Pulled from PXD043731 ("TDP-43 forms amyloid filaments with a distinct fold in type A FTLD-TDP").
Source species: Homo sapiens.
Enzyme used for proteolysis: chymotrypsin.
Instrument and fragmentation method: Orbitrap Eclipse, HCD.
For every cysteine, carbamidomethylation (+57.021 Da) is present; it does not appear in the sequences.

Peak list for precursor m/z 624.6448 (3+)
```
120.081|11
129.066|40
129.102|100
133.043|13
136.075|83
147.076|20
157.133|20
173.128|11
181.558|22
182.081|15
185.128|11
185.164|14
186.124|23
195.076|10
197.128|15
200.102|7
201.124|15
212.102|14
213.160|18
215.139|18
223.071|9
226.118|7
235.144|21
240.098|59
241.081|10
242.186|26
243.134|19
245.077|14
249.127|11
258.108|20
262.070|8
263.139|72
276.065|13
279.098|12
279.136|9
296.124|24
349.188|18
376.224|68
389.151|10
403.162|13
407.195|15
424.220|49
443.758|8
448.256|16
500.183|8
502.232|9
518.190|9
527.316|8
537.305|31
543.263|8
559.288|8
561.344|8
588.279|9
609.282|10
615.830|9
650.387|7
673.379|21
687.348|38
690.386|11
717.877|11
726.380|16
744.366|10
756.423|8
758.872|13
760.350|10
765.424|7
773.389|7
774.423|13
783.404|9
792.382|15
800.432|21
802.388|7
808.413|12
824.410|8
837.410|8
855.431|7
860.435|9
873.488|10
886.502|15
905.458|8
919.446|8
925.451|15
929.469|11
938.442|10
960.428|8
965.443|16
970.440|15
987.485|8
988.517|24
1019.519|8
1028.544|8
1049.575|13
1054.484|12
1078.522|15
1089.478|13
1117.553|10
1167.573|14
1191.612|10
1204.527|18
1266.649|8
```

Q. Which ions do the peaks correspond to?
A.
ion	m/z
y1 +Y	182.081
y2 +N	296.124
y3 +K	424.220
y4 +I	537.305
y5 +I	650.387
y6 +D	765.424
y7 +C	925.451
y8 +E	1054.484
y9 +L	1167.573
y10 +V	1266.649
y12²⁺ +GK	726.380
b2 +EQ	258.108
y2-NH3	279.098
y3-NH3	407.195
y12-NH3²⁺	717.877
b2-H2O	240.098
b2-NH3	241.081
b3-H2O	403.162
b5-H2O	588.279
b6-H2O	687.348
b7-H2O	800.432
b8-H2O	929.469
b10-H2O	1204.527
b14-NH3²⁺	837.410
internal YGK	349.188
internal CDI	389.151
internal YGKV	448.256
internal VLEC	502.232
internal LECD	518.190
immonium C(cam)	133.043
immonium Y	136.075

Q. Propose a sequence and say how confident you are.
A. EQYGKVLECDIIKNY
How sure: firm
Other candidates: n/a